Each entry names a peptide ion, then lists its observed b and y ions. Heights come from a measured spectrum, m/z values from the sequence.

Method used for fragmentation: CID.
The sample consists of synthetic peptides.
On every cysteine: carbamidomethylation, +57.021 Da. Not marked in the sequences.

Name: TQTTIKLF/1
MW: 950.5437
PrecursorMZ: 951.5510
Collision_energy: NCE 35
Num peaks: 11
279.170 1 y2
331.161 1 b3
407.265 12 y3
432.209 2 b4
520.349 3 y4
545.293 12 b5
621.397 2 y5
673.388 6 b6
722.445 6 y6
786.472 100 b7
850.503 1 y7

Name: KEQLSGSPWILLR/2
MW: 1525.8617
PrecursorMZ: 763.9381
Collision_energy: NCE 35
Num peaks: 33
258.145 5 b2
288.203 4 y2
322.174 1 b6++
386.203 3 b3
399.255 1 y6++
401.287 12 y3
414.217 1 b8++
442.771 1 y7++
471.282 5 y8++
499.287 8 b4
507.256 1 b9++
514.371 6 y4
563.798 1 b10++
571.340 1 y10++
586.320 8 b5
620.340 1 b11++
635.369 2 y11++
643.341 4 b6
699.891 4 y12++
700.450 5 y5
730.373 16 b7
797.503 54 y6
827.426 1 b8
884.535 20 y7
941.557 65 y8
1013.505 3 b9
1028.589 100 y9
1126.589 10 b10
1141.673 41 y10
1239.673 6 b11
1269.731 31 y11
1352.757 9 b12
1398.774 22 y12

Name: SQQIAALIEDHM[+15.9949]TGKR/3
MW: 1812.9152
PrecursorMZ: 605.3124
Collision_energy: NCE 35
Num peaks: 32
175.119 1 y1
180.621 1 y3++
216.098 7 b2
231.145 1 y4++
303.214 1 y2
304.663 1 y5++
344.156 4 b3
360.235 1 y3
373.192 2 y6++
430.706 1 y7++
457.241 3 b4
461.283 1 y4
495.227 2 y8++
528.278 6 b5
551.769 3 y9++
599.315 7 b6
608.311 1 y10++
608.318 1 y5
643.830 4 y11++
677.327 1 b12++
679.348 29 y12++
712.399 1 b7
735.890 29 y13++
745.377 2 y6
799.920 100 y14++
820.409 1 b15++
825.483 1 b8
860.404 1 y7
954.525 1 b9
989.447 1 y8
1069.552 1 b10
1102.531 1 y9

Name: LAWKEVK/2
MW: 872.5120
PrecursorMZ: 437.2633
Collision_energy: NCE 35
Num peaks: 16
147.113 11 y1
185.128 19 b2
246.181 84 y2
250.155 1 b4++
252.163 1 y4++
345.203 52 y5++
364.211 1 b6++
371.208 8 b3
375.224 7 y3
380.721 41 y6++
499.303 18 b4
503.319 21 y4
628.345 95 b5
689.398 100 y5
727.414 22 b6
760.435 25 y6

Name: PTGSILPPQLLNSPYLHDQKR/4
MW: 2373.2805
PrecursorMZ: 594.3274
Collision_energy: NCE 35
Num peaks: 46
175.119 2 y1
199.108 4 b2
216.140 1 y3++
228.458 2 y5+++
256.129 2 b3
266.152 1 y6+++
303.214 1 y2
342.183 4 y5++
343.161 3 b4
431.272 6 y3
456.245 16 b5
457.577 10 y11+++
480.257 8 y7++
495.272 14 y12+++
528.783 22 y8++
537.958 11 y13+++
546.299 12 y4
569.329 100 b6
570.309 49 y14+++
572.299 38 y9++
629.320 56 y10++
640.355 11 y16+++
666.382 10 b7
683.358 15 y5
685.862 50 y11++
742.404 68 y12++
763.435 3 b8
796.442 2 y6
806.434 22 y13++
854.960 74 y14++
891.493 20 b9
903.487 22 y15++
915.001 1 b17++
959.506 1 y7
960.029 1 y16++
972.515 3 b18++
1004.578 10 b10
1016.571 1 y17++
1036.544 1 b19++
1056.558 1 y8
1060.087 1 y18++
1088.597 1 y19++
1100.592 1 b20++
1117.662 1 b11
1231.704 1 b12
1370.718 1 y11